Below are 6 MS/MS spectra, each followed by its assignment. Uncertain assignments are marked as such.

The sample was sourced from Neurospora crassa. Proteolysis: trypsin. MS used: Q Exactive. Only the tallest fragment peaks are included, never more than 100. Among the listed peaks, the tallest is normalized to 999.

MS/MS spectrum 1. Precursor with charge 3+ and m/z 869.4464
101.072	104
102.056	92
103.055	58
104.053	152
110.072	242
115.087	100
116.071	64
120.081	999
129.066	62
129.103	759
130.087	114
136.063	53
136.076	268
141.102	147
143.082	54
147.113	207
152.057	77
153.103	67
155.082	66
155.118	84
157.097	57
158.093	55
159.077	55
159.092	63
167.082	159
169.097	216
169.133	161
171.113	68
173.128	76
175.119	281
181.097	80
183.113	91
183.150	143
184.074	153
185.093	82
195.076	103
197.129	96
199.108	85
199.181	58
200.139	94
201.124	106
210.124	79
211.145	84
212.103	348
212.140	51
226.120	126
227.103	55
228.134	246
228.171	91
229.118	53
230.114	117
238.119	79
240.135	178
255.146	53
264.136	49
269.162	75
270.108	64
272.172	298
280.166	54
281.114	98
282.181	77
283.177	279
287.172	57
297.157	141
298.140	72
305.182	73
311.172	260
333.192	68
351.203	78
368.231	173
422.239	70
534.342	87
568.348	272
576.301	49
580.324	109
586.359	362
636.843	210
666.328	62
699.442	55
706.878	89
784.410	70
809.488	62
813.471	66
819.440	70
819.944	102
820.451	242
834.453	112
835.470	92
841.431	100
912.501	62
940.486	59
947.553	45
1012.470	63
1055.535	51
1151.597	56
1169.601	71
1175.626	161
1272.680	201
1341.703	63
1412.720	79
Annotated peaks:
mz,ion
101.072,a2
104.053,imm(M)
120.081,imm(F)
129.066,b2
129.103,y1-H2O
130.087,y1-NH3
147.113,y1
200.139,y2-H2O
201.124,y2-NH3
212.103,b3-H2O
226.120,internal PAG
228.134,internal AGV
230.114,b3
282.181,internal IPA
287.172,y3-H2O
297.157,internal PAGA
305.182,y3
311.172,b4-H2O
568.348,y6-H2O
576.301,b13-H3PO4++
586.359,y6
699.442,y7
What it could be:
1. AGTVPS(ph)RFPAGAGVNSMLNIPALSAK: weak, 45%
2. AGTVPSRFPAGAGVNS(ph)MLNIPALSAK: very weak, 35%
3. AGT(ph)VPSRFPAGAGVNSMLNIPALSAK: very weak, 10%
Same sequence; the site is what is uncertain.
Precursor neutral mass: 2605.317 Da

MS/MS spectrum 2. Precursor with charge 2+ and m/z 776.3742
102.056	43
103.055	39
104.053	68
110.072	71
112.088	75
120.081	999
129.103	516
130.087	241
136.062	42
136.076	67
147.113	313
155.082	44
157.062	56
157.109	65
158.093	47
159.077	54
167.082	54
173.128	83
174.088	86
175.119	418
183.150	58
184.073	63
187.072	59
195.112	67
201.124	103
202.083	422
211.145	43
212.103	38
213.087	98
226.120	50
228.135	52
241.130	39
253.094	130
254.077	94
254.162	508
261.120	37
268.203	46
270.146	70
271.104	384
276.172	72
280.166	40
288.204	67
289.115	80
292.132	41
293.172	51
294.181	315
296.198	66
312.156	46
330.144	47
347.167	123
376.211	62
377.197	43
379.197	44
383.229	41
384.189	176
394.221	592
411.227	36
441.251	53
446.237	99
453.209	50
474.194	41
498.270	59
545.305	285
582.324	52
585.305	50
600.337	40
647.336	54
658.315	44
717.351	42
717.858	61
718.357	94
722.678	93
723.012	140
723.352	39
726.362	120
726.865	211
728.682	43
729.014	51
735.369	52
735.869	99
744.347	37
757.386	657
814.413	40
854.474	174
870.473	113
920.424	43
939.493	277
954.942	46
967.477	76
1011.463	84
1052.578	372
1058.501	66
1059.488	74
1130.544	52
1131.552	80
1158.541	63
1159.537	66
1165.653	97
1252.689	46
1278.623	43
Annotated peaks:
mz,ion
112.088,imm(R-NH3)
157.109,y1-H2O
158.093,y1-NH3
174.088,a2
175.119,y1
184.073,b2-H2O
202.083,b2
261.120,a3
271.104,b3-H2O
289.115,b3
312.156,internal PDV
330.144,y3-NH3
347.167,y3
379.197,y7++
384.189,b4-H2O
411.227,internal PDVV
446.237,y4
545.305,y5
757.386,y7
870.473,y8
939.493,y9-H3PO4
1052.578,y10-H3PO4
1165.653,y11-H3PO4
1252.689,y12-H3PO4
What it could be:
1. NSSLLS(ph)LPDVVGDR: very strong, 99%
PTMs: phosphorylation on S6
Chemical formula: C62H107N18O26P
Error: -0.2 ppm
Precursor neutral mass: 1550.734 Da
Order not fixed by the main ion series: N1-S2, L4-S6, P8-D9, G12-D13

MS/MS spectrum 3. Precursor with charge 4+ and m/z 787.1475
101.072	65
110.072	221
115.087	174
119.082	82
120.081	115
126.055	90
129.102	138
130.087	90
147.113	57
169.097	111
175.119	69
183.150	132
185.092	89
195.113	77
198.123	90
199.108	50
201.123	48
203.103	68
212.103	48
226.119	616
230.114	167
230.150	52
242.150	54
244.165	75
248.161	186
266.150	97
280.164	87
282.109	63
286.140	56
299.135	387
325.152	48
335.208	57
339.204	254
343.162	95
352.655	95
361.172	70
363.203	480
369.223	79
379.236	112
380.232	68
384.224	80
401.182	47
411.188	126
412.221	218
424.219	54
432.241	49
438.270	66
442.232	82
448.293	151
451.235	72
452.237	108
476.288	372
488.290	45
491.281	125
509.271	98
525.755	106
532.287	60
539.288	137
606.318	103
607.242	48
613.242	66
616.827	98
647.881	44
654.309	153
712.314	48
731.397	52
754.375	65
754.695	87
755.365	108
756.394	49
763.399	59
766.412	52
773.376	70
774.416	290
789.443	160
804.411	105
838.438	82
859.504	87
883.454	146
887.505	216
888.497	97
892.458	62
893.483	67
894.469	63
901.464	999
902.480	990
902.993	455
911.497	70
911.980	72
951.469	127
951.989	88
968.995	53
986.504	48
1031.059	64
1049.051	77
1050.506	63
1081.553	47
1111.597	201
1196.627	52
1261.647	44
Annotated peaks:
mz,ion
101.072,imm(Q)
110.072,imm(H)
129.102,y1-H2O
130.087,y1-NH3
147.113,y1
212.103,b2-H2O
230.114,b2
230.150,y2-H2O
248.161,y2
266.150,internal PPA
299.135,b3-H3PO4
339.204,internal LPQ
363.203,internal PPPA
379.236,internal PPAL
411.188,internal PPTD
412.221,b4-H3PO4
438.270,internal PQLV
442.232,y8-H2O++
451.235,y8++
476.288,internal PPPAL
491.281,y4
509.271,b5-H3PO4
654.309,internal PPTDKD
774.416,b8-H3PO4
804.411,y7
883.454,y8-H2O
887.505,b9-H3PO4
901.464,y8
968.995,b18-H3PO4++
1111.597,y10
What it could be:
1. TQS(ph)LPPPALPQLVAEQHM(ox)PIPPTDKDTK: strong, 85%
PTMs: phosphorylation on S3 and oxidation on M18
Chemical formula: C136H222N35O46PS
Error: +1.3 ppm
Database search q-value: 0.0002
Precursor neutral mass: 3144.561 Da
Order not fixed by the main ion series: T1-Q2, S3-M18, P19-I20, P22-D24, K25-D26

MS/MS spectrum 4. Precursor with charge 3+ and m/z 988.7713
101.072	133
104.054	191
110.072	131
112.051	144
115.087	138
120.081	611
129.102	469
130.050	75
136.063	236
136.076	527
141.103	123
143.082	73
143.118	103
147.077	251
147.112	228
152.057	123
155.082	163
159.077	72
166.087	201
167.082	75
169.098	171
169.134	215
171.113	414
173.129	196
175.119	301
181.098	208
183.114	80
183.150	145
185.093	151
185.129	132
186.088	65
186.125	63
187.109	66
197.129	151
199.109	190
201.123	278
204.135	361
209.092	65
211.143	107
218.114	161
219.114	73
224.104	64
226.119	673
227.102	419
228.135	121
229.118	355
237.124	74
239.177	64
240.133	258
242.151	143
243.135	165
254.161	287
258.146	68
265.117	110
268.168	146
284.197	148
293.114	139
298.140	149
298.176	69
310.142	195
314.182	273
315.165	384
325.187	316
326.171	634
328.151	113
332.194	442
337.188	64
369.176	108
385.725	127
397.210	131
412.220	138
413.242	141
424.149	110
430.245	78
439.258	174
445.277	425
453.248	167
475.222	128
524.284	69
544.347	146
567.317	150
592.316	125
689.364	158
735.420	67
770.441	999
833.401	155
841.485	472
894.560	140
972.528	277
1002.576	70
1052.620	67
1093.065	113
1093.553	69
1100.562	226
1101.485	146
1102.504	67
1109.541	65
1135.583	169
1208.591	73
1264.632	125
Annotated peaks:
mz,ion
101.072,imm(Q)
104.054,imm(M)
129.102,y1-H2O
136.076,imm(Y)
143.118,a2
147.112,y1
171.113,b2
186.125,y2-H2O
187.109,y2-NH3
204.135,y2
240.133,internal GTV-H2O
258.146,internal GTV
284.197,b3
298.140,internal APE
314.182,y3-H2O
315.165,y3-NH3
326.171,internal PEV
332.194,y3
385.725,y7++
397.210,internal APEV
413.242,b4
439.258,internal PEVI
445.277,y4
544.347,y5
567.317,internal PEVIQ
770.441,y7
841.485,y8
972.528,y9
1135.583,y10
1264.632,y11
What it could be:
1. VAIES(ph)EEC(cam)NSMLGTVEYMAPEVIQGK: moderate, 70%
2. VAIESEEC(cam)NSMLGT(ph)VEYMAPEVIQGK: very weak, 20%
3. VAIESEEC(cam)NS(ph)MLGTVEYMAPEVIQGK: very weak, 10%
Same sequence; the site is what is uncertain.
Precursor neutral mass: 2963.292 Da

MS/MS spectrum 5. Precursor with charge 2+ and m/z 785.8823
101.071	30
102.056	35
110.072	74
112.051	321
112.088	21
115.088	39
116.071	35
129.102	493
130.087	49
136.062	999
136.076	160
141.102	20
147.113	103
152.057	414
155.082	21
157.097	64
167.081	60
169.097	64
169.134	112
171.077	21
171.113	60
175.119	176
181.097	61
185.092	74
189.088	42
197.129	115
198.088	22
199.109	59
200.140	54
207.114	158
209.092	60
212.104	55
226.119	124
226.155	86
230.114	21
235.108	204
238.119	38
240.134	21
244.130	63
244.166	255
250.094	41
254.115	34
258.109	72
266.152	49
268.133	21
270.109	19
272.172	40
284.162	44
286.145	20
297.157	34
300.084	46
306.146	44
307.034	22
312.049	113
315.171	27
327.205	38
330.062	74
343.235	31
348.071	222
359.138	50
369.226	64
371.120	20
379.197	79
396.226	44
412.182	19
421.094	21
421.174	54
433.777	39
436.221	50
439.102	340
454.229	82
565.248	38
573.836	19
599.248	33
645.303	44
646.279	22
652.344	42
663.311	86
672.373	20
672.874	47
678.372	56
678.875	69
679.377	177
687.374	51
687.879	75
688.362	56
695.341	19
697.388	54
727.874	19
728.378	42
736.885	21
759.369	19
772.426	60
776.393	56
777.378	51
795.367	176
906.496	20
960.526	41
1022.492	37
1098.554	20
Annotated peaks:
mz,ion
129.102,y1-H2O
130.087,y1-NH3
136.076,imm(Y)
147.113,y1
207.114,a2
226.155,y2-H2O
235.108,b2
244.166,y2
258.109,internal AAD
266.152,internal PVS-H2O
284.162,internal PVS
306.146,b3
327.205,y3-H3PO4
421.174,b4
599.248,y5
645.303,b6-H2O
646.279,b6-NH3
663.311,b6
695.341,y13-H2O++
697.388,y7-H3PO4
736.885,precursor-H3PO4++
759.369,b7-NH3
776.393,b7
795.367,y7
1022.492,y9
What it could be:
1. YAADKNIPVSST(ph)PK: weak, 55%
2. YAADKNIPVSS(ph)TPK: very weak, 25%
3. YAADKNIPVS(ph)STPK: very weak, 20%
Same sequence; the site is what is uncertain.
Precursor neutral mass: 1569.750 Da

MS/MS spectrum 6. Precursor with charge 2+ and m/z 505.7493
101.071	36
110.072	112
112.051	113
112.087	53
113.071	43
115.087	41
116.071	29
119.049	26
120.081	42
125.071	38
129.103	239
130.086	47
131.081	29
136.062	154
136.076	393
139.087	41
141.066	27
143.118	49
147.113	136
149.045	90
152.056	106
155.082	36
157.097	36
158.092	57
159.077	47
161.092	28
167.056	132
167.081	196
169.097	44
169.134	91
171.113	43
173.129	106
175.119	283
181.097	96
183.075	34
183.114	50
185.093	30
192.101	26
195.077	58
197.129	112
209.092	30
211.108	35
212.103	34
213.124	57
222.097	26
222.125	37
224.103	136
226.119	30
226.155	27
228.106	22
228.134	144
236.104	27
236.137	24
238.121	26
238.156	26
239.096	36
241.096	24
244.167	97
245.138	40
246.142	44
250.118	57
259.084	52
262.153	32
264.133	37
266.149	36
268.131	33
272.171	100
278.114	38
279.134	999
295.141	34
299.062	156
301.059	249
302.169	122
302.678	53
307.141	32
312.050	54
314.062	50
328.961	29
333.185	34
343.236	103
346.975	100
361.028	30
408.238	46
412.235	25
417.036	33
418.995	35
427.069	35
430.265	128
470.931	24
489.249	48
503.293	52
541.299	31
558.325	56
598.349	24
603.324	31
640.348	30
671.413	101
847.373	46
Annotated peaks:
mz,ion
101.071,imm(Q)
129.103,y1-H2O
130.086,y1-NH3
131.081,a2
141.066,b2-H2O
147.113,y1
159.077,b2
343.236,y3
430.265,y4
541.299,y5-NH3
558.325,y5
671.413,y6
847.373,b8-NH3
What it could be:
1. AST(ph)IQSPVK: moderate, 75%
2. AS(ph)TIQSPVK: very weak, 15%
Same sequence; the site is what is uncertain.
Precursor neutral mass: 1009.484 Da